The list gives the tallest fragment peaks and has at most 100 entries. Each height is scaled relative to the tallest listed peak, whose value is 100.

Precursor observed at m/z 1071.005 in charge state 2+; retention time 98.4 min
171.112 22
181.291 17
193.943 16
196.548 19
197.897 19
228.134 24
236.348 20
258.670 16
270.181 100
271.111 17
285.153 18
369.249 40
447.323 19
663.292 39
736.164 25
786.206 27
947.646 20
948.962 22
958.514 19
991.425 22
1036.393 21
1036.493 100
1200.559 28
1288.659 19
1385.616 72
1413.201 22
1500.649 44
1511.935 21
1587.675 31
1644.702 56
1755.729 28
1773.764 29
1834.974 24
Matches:
1) GLVVQGSNGEYPYLTEEER via the M+1 peak, likely
Ion assignments:
m/z 171.112: b(2)
m/z 270.181: b(3)
m/z 285.153: internal VQG
m/z 369.249: b(4)
m/z 663.292: y(5)
m/z 1036.493: y(8)
m/z 1385.616: y(11)

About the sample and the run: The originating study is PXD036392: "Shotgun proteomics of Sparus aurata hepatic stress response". The sample was prepared from Sparus aurata. Recorded for this sample: material: liver; trial: net handling; time: 45 days. Proteins were proteolysed with trypsin. Instrument | Q Exactive.